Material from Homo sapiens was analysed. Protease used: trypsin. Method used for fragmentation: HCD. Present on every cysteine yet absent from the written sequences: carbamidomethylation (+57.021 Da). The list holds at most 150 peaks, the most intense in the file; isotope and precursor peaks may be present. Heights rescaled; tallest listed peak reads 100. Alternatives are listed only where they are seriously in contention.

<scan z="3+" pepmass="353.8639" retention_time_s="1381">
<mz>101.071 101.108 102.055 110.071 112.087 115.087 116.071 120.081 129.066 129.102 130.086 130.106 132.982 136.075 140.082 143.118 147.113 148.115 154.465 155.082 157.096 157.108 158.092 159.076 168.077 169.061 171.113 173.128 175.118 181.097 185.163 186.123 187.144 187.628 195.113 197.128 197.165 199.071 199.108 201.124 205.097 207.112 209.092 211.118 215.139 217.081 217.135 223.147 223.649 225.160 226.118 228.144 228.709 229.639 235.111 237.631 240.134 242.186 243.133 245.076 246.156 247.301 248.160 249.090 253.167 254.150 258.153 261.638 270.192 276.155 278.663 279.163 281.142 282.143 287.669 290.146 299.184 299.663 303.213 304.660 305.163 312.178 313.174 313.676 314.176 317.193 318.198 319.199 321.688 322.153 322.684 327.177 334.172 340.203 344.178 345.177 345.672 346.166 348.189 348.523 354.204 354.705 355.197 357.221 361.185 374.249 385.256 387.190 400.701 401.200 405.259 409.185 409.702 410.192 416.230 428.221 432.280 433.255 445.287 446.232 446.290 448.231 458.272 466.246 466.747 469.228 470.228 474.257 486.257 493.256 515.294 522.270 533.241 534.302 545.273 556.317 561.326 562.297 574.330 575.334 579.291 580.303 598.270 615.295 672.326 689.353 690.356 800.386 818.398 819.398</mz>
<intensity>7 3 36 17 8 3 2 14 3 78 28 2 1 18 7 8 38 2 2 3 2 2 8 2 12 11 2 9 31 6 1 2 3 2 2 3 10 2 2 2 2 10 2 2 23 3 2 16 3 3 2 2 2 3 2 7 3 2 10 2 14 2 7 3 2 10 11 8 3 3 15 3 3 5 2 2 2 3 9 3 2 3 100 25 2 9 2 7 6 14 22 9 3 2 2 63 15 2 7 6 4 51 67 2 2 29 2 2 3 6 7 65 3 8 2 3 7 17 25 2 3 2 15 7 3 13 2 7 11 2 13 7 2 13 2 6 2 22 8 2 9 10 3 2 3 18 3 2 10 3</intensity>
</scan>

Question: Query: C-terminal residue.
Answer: K (lysine).

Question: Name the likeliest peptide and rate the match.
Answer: KLEDEAARK (99%)

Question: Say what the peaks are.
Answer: 101.11 = a1, 102.06 = immonium E, 112.09 = immonium R-NH3, 129.10 = y1-H2O, 130.09 = y1-NH3, 130.11 = y1-H2O+i, 147.11 = y1, 148.12 = y1+i, 187.63 = y3²⁺, 223.15 = y4²⁺, 223.65 = y4²⁺+i, 225.16 = b2-NH3, 242.19 = b2, 278.66 = y5-H2O²⁺, 279.16 = y5-H2O²⁺+i, 287.67 = y5²⁺, 299.18 = internal AAR, 303.21 = y2, 345.18 = y6²⁺, 348.19 = precursor-NH3³⁺, 348.52 = precursor-NH3³⁺+i, 357.22 = y3-NH3, 374.25 = y3, 400.70 = y7-H2O²⁺, 409.70 = y7²⁺, 428.22 = internal EAAR, 445.29 = y4, 446.29 = y4+i, 448.23 = b8-H2O²⁺, 466.25 = y8²⁺, 466.75 = y8²⁺+i, 469.23 = b4-NH3, 470.23 = b4-NH3+i, 486.26 = b4, 556.32 = y5-H2O, 574.33 = y5, 575.33 = y5+i, 598.27 = b5-NH3, 615.30 = b5, 672.33 = y6-NH3, 689.35 = y6, 690.36 = y6+i, 800.39 = y7-H2O, 818.40 = y7, 819.40 = y7+i